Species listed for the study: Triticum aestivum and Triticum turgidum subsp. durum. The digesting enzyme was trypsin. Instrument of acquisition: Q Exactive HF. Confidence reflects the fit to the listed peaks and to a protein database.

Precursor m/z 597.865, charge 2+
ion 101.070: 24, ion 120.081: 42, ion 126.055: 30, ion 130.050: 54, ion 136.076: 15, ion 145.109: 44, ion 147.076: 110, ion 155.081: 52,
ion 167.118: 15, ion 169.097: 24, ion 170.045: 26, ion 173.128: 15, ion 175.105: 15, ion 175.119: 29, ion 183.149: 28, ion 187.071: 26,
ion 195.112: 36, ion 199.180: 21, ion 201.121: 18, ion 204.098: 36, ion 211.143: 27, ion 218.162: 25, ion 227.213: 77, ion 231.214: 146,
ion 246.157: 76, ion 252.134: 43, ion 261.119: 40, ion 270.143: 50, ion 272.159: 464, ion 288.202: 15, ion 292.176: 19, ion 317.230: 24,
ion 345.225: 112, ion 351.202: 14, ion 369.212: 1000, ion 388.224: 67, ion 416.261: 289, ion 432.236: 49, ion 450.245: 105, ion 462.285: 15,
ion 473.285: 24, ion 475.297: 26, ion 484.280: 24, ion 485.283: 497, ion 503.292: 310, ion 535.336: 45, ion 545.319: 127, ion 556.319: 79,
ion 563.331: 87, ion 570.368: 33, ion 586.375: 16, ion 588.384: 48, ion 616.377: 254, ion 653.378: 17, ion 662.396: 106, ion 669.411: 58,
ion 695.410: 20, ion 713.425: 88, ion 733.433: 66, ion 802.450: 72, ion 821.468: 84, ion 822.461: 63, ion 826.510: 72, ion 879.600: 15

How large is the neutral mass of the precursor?
1193.715 Da. Working: subtract the proton mass 1.00728 from the m/z, then multiply by 2.

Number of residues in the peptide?
Peptide length = 11 residues.

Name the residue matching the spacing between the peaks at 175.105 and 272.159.
gap=97.054; residue=proline (P); residue mass=97.053

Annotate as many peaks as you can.
175.105 y2; 272.159 y3; 369.212 y4; 246.157 b1; 345.225 b2; 416.261 b3; 503.292 b4; 616.377 b5; 713.425 b6; 826.510 b7; 351.202 y4-H2O; 485.283 b4-H2O; 695.410 b6-H2O; 218.162 a1; 317.230 a2; 475.297 a4; 588.384 a5; 155.081 internal PG; 167.118 internal PP-CO; 173.128 internal SI-CO; 183.149 internal IP-CO; 195.112 internal PP; 201.121 internal SI; 211.143 internal IP; 252.134 internal PPG; 145.109 whole tag

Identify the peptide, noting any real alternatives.
* [iTRAQ4plex]-TVASIPLPPGV, probability 99%

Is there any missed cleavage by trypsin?
Zero missed sites.

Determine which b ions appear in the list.
b1, b2, b3, b4, b5, b6 and b7.

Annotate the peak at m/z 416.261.
Peak m/z 416.261 -> b3: the first 3 residues (TVA), charge 1+.

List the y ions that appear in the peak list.
y2, y3 and y4.